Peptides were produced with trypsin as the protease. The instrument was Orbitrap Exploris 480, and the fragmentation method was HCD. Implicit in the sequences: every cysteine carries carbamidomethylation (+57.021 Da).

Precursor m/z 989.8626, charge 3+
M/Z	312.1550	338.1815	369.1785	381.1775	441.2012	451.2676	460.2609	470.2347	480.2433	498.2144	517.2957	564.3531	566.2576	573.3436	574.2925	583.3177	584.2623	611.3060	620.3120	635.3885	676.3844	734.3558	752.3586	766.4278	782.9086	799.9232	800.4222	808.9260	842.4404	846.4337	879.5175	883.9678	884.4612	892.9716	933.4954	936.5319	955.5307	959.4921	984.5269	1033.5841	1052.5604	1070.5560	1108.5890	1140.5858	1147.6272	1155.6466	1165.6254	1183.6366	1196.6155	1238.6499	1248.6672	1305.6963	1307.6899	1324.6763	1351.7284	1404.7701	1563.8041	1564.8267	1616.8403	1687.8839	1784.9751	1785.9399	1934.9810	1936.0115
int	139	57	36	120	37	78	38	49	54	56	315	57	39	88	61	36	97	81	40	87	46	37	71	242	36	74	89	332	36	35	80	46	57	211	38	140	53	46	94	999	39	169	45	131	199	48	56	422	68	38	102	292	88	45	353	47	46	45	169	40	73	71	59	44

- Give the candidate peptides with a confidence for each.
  {"LKSMIGPDIDIPAPDVGTNPGIMALLYR": 0.99}

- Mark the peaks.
  312.1550 → PDV internal
338.1815 → y2+
369.1785 → PDVG internal
381.1775 → PAPD internal
441.2012 → PDID internal
451.2676 → y3+
460.2609 → b4+
480.2433 → PAPDV internal
517.2957 → y9++
564.3531 → y4+
573.3436 → b5+
583.3177 → b11-H2O++
635.3885 → y5+
766.4278 → y6+
799.9232 → y15-H2O++
800.4222 → y15-NH3++
808.9260 → y15++
842.4404 → b8+
879.5175 → y7+
883.9678 → y17-H2O++
884.4612 → y17-NH3++
892.9716 → y17++
936.5319 → y8+
955.5307 → b9+
959.4921 → b19-NH3++
1033.5841 → y9+
1070.5560 → b10+
1147.6272 → y10+
1155.6466 → a11+
1165.6254 → b11-H2O+
1183.6366 → b11+
1248.6672 → y11+
1305.6963 → y12+
1351.7284 → b13+
1404.7701 → y13+
1563.8041 → b15+
1616.8403 → y15+
1687.8839 → y16+
1934.9810 → b19+